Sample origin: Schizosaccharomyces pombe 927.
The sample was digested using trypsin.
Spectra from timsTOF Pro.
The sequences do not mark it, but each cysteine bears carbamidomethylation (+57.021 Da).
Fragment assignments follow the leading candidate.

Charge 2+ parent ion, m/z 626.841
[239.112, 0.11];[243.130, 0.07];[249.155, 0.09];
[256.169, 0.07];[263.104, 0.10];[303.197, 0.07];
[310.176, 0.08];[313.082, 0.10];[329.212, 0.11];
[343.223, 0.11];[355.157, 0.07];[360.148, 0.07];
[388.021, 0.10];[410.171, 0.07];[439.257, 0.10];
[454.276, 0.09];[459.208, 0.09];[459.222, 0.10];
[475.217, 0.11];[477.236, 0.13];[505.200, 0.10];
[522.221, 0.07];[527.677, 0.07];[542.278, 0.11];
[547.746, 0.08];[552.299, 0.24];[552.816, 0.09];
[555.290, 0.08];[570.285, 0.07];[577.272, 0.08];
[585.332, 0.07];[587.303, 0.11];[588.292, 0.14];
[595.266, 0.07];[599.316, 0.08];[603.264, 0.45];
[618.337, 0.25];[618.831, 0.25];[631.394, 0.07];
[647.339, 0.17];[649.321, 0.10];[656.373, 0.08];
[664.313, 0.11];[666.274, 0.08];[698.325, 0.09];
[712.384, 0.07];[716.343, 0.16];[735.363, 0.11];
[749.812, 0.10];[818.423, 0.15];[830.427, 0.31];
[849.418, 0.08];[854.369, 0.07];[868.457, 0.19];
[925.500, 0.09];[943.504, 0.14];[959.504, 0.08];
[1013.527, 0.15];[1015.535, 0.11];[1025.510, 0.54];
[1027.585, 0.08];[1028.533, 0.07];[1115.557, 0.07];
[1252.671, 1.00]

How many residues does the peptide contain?
It contains 11 residues.

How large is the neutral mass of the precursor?
Using (m/z − 1.00728) × 2, the mass is 1251.667 Da.

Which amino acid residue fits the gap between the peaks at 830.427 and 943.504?
Here the gap is 113.077, a match for leucine or isoleucine (L/I) with its residue mass of 113.084.

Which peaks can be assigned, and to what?
310.176 → y_2
552.299 → y_4
1025.510 → y_9
329.212 → b_3
588.292 → b_6
830.427 → b_8
943.504 → b_9
849.418 → y_7-H2O
570.285 → b_6-H2O
925.500 → b_9-H2O
618.337 → prec-NH3^2
1252.671 → prec

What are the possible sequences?
KVTGSDLEIYK, high, 99%

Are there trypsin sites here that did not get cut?
1 missed: after K1.

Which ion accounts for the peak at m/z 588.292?
m/z 588.292 corresponds to b_6, i.e. the first 6 residues (KVTGSD), charge 1+.